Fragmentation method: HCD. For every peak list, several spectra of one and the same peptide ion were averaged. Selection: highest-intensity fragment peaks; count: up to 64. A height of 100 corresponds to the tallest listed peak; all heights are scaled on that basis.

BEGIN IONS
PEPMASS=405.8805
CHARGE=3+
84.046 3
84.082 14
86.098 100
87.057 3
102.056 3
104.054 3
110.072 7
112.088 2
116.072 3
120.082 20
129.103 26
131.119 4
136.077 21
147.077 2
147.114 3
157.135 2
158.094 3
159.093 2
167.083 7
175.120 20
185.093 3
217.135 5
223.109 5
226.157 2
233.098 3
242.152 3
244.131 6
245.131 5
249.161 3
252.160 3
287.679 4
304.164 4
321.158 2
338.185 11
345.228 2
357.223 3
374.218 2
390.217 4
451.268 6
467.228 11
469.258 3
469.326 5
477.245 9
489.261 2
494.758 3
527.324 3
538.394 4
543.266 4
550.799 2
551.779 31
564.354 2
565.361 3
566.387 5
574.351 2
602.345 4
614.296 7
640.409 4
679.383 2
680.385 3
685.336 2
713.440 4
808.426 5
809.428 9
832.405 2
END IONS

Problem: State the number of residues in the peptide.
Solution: Number of residues: 9.

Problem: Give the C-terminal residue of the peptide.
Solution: The residue is arginine (R).

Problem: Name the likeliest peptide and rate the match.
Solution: INRFAFYER
How sure: 0.99

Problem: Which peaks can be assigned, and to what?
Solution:
ion	m/z
y1	175.12
y2	304.16
y3	467.23
y4	614.30
y5	685.34
y6	832.41
y7^2+	494.76
y8^2+	551.78
b5	602.35
y1-NH3	158.09
y8-NH3^2+	543.27
a5	574.35
internal NRFA	489.26
Imm-E-H2O	84.05
Imm-L/I	86.10
Imm-N	87.06
Imm-E	102.06
Imm-R-NH3	112.09
Imm-F	120.08
Imm-Y	136.08